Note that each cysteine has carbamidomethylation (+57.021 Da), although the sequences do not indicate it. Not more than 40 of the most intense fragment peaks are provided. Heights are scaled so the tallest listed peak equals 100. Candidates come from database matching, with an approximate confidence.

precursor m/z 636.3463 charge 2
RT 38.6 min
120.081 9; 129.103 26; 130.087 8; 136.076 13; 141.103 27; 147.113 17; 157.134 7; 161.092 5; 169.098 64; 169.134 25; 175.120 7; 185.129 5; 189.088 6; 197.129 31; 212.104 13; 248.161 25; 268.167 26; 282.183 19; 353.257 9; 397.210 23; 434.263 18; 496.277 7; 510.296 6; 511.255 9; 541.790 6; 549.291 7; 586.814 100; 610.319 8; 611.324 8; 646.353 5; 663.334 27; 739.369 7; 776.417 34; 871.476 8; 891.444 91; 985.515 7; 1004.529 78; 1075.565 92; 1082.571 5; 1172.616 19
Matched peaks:
mz,ion
147.113,y1
248.161,y2
434.263,y4
549.291,y5
663.334,y6
282.183,b3
510.296,b5
129.103,y1-H2O
130.087,y1-NH3
Rank 1: IPAIN(+0.98)VNDSVTK - low; or LPAIN(+0.98)VNDSVTK - low
Mass alone cannot separate the I and L versions.
Precursor neutral mass: 1270.678 Da

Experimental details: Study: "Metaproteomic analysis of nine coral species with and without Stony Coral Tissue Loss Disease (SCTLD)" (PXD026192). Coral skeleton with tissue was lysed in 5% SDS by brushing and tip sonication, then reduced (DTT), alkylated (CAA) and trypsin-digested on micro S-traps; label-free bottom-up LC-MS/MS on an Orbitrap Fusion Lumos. Experimental condition: organism: Pseudodiploria clivosa; material: coral nubbin (tissue with skeleton). The digestion used trypsin. The peptides were measured on Orbitrap Fusion Lumos.